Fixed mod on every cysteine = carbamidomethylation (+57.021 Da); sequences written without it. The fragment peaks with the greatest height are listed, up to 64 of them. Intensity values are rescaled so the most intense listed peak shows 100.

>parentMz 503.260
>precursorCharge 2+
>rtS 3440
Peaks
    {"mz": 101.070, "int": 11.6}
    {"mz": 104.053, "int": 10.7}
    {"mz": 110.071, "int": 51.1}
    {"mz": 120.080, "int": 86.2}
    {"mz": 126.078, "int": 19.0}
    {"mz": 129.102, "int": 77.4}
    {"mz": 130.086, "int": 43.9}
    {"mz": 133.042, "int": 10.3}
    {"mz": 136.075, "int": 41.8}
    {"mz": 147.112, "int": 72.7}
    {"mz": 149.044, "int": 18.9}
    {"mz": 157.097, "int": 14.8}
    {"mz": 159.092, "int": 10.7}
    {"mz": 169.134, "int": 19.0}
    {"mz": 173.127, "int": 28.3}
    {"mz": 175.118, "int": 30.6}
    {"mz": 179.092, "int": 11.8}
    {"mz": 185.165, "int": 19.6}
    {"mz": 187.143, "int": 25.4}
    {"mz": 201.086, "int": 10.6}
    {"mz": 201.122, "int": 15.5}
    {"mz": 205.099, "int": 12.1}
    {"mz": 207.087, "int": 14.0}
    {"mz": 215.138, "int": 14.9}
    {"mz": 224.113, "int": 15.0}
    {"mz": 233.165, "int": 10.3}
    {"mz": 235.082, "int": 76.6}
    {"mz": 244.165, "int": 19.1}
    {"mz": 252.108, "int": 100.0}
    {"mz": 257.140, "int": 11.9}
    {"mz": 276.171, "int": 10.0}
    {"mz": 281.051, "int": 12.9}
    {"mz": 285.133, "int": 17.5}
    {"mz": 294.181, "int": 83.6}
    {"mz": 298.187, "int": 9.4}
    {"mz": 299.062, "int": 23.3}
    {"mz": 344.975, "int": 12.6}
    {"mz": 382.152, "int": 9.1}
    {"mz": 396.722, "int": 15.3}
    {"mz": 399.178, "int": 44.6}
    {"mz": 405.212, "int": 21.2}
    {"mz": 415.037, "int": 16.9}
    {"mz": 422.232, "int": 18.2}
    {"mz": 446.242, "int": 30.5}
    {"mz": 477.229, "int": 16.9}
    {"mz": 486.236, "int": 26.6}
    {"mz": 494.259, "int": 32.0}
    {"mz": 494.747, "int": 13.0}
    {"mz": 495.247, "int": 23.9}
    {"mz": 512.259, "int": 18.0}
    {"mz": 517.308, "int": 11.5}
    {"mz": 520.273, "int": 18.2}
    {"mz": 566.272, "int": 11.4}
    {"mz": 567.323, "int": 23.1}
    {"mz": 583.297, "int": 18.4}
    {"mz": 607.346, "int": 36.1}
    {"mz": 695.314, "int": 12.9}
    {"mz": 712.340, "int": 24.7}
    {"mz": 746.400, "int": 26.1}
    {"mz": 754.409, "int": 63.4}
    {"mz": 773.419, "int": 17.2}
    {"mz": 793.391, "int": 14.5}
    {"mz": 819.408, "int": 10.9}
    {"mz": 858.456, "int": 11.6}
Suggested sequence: NHFIAEFK
Estimated probability: 99%
Lower-ranked matches: nothing close
Modified residues: none
Intensity explained: 61%
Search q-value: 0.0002
From protein: Heat shock cognate 71 kDa protein (HSPA8, P11142)
Residues the ladder does not order: none
Explained peaks: imm. H = 110.07 | imm. F = 120.08 | y1-H2O = 129.10 | y1-NH3 = 130.09 | y1 = 147.11 | AE internal = 201.09 | a2 = 224.11 | b2-NH3 = 235.08 | b2 = 252.11 | HF-CO internal = 257.14 | y2-H2O = 276.17 | HF internal = 285.13 | y2 = 294.18 | b3-NH3 = 382.15 | b3 = 399.18 | y3-H2O = 405.21 | y7^2 = 446.24 | y4-NH3 = 477.23 | y4 = 494.26 | parent-NH3^2 = 494.75 | b4 = 512.26 | b5-NH3 = 566.27 | b5 = 583.30 | y5 = 607.35 | b6-NH3 = 695.31 | b6 = 712.34 | y6 = 754.41

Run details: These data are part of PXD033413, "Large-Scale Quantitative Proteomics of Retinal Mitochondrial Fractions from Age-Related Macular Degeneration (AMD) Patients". The sample analysed here came from Homo sapiens. Recorded for this sample: material: retinal pigment epithelium, organelle-enriched fraction; clinical group: no AMD (Minnesota Grading System stage 1). Enzyme used for proteolysis: trypsin. Note that the instrument was Orbitrap Fusion Lumos.